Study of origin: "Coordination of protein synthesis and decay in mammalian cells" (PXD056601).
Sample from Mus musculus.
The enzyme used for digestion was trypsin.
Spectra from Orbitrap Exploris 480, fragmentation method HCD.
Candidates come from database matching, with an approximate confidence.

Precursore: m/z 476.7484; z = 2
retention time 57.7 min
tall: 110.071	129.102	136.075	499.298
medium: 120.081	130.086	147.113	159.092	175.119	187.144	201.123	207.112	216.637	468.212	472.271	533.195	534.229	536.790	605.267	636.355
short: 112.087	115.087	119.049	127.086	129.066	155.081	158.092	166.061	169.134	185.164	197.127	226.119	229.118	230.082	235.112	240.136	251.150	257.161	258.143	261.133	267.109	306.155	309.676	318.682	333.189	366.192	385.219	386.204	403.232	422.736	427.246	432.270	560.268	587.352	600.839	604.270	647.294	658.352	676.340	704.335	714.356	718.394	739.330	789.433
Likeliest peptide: YAMALQQK (prob. 99%)
Modified residues: none; Calculated monoisotopic mass: 951.4848 Da; Mass error: -2.7 ppm; Intensity explained: 31%; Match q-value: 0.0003; Taxon: Mus musculus; Order not shown by the fragments: A4-L5
Assignments: y1-H2O at 129.102, y1-NH3 at 130.086, imm(Y) at 136.075, y1 at 147.113, a2 at 207.112, b2 at 235.112, y2-H2O at 257.161, y2-NH3 at 258.143, y3-H2O at 385.219, y3-NH3 at 386.204, y3 at 403.232, y5 at 587.352, y6 at 718.394, y7 at 789.433